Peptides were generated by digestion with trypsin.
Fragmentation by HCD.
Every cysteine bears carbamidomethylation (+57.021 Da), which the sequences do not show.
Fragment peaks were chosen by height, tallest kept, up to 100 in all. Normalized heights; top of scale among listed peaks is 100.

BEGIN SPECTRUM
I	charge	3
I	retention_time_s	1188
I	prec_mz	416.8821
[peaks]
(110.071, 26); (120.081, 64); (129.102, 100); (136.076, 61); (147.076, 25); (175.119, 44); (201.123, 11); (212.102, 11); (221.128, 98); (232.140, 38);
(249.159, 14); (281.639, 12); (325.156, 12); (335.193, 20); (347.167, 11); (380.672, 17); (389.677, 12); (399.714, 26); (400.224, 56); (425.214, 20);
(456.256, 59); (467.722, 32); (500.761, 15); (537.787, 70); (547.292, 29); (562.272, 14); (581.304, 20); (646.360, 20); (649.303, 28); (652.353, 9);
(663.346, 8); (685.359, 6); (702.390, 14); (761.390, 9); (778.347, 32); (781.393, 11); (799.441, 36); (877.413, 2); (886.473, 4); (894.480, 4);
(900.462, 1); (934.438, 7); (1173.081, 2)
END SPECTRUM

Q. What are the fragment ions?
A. 175.119 -> y1 +R, 232.140 -> y2 +G, 347.167 -> y3 +D, 702.390 -> y6 +NLK, 799.441 -> y7 +P, 400.224 -> y7²⁺, 886.473 -> y8 +S, 500.761 -> y9²⁺ +N, 685.359 -> y6-NH3, 221.128 -> a2, 120.081 -> immonium F

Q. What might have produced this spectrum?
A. TFNSPNLKDGR
How sure: very high, 99%

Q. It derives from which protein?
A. Roundabout homolog 1 (ROBO1, Q9Y6N7), residues 1052 to 1062.

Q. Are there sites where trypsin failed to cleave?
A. Yes, 1; the enzyme did not cut after K8.

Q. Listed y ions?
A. y1, y2, y3, y6, y7, y8 and y9.

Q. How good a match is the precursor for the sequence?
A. Calculation gives m/z 416.8826, hence an error of -1.1 ppm.